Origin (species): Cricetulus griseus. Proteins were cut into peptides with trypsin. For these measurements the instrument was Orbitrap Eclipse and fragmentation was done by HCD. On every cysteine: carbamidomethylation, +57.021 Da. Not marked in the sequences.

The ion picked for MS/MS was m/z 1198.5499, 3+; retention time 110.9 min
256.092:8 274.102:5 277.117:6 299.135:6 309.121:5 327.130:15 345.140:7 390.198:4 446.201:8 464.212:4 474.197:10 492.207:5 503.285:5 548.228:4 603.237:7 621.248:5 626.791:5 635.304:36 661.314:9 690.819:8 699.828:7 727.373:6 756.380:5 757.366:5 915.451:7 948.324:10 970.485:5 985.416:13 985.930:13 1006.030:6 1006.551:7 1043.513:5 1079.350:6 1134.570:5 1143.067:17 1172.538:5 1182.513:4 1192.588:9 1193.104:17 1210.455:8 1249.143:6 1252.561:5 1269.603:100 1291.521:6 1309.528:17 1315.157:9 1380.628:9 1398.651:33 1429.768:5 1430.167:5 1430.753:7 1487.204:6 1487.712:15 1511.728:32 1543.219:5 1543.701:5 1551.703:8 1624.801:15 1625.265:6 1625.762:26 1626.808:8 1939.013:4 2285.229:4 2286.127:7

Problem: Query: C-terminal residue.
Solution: That is lysine (K).

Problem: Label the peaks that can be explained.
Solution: 390.198 [y3], 503.285 [y4], 727.373 [y6], 915.451 [y8], 1043.513 [y9], 1172.538 [y10], 1269.603 [y11], 635.304 [y11 2+], 1398.651 [y12], 699.828 [y12 2+], 1511.728 [y13], 756.380 [y13 2+], 1624.801 [y14], 1143.067 [y21 2+], 1192.588 [y22 2+], 1249.143 [y23 2+], 1487.204 [y27 2+], 1551.703 [y28 2+], 1625.265 [y29 2+], 274.102 [b3], 345.140 [b4], 492.207 [b5], 621.248 [b6], 1210.455 [b11], 1309.528 [b12], 1252.561 [y11-NH3], 626.791 [y11-NH3 2+], 1380.628 [y12-H2O], 690.819 [y12-H2O 2+], 1134.570 [y21-NH3 2+], 1543.219 [y28-NH3 2+], 256.092 [b3-H2O], 327.130 [b4-H2O], 474.197 [b5-H2O], 603.237 [b6-H2O], 948.324 [b9-H2O], 1079.350 [b10-H2O], 1291.521 [b12-H2O], 464.212 [a5], 277.117 [internal FE], 1487.712 [y27 2+ 13C]

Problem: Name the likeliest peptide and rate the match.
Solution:
1. EGSAFEDDDMLVSTSASNLLLEPEQSTSHLNEK (confidence 99%)

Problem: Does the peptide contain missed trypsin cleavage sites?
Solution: Count: 0.

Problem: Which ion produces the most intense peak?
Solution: Identity of m/z 1269.603: y11 - the last 11 residues (PEQSTSHLNEK), charge 1+.

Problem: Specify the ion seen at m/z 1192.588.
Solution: m/z 1192.588 = y22 2+; the last 22 residues (VSTSASNLLLEPEQSTSHLNEK), charge 2+.

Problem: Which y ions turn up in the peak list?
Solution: y3, y4, y6, y8, y9, y10, y11, y12, y13, y14, y21, y22, y23, y27, y28 and y29.